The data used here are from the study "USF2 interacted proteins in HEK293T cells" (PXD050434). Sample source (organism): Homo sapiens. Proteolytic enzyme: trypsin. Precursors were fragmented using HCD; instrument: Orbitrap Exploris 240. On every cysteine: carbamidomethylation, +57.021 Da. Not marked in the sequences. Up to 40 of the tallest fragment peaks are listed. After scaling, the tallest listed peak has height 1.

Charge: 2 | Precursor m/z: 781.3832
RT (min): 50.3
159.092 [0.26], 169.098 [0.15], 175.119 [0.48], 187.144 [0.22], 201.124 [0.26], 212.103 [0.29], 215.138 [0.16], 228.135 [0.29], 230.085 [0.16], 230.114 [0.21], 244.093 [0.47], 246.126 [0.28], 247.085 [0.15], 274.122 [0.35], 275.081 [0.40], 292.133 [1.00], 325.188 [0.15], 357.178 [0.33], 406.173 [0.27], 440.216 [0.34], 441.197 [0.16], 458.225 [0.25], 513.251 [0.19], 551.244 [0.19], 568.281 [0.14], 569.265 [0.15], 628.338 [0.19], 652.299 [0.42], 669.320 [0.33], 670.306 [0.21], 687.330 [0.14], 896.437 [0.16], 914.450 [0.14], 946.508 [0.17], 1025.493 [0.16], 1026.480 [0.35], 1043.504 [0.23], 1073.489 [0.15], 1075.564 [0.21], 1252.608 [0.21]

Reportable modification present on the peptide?
Negative.

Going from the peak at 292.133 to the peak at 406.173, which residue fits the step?
Gap of 114.040 observed, consistent with residue mass 114.043 for asparagine (N).

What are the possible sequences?
QTLDQTLNELNCI
Est. probability: 99%
Other candidates: none in contention

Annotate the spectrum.
y2 (292.13); internal DQ (244.09); internal NC (275.08); b9-NH3 (1026.48); y2-H2O (274.12); b4-H2O (440.22); internal LDQ (357.18); b6-H2O (669.32); b2-H2O (212.10); internal LN (228.14); y3 (406.17); b4 (458.23); b9 (1043.50); internal TL-CO (187.14); b11-H2O (1252.61); b6-NH3 (670.31); b2 (230.11); internal TL (215.14); b4-NH3 (441.20); b9-H2O (1025.49); internal NC-CO (247.09); b3-H2O (325.19); b6 (687.33); b8 (914.45)

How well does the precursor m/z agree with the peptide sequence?
The calculated m/z is 781.3800, so the error is +4.1 ppm.